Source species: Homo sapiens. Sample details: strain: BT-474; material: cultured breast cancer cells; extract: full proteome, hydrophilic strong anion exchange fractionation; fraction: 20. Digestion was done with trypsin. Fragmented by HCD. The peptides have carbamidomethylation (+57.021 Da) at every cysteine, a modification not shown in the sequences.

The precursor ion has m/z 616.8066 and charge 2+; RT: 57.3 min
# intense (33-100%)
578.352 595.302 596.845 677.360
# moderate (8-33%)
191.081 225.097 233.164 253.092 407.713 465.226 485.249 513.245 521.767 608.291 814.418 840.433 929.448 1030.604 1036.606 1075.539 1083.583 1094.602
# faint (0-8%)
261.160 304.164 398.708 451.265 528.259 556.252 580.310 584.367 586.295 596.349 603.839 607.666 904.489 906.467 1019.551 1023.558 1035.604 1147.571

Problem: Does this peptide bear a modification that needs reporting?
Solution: Modified: yes (carbamylation on the N-terminus).

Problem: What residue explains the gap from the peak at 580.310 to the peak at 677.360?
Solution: Spacing 97.050 -> proline (P), residue mass 97.053.

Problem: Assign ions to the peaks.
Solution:
* 451.265 = y3+ +IYR
* 580.310 = y4+ +E
* 677.360 = y5+ +P
* 814.418 = y6+ +H
* 407.713 = y6++
* 929.448 = y7+ +D
* 465.226 = y7++
* 521.767 = y8++ +L
* 191.081 = b1+ +[Carbamyl]-F
* 304.164 = b2+ +L
* 556.252 = b4+ +DH
* 398.708 = y6-H2O++
* 528.259 = a4+
* 608.291 = precursor-NH3++
* 225.097 = internal DH-CO
* 253.092 = internal DH

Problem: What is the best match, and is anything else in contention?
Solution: [Carbamyl]-FLDHPEIYR (near certain, 99%)

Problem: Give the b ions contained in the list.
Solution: b1, b2 and b4.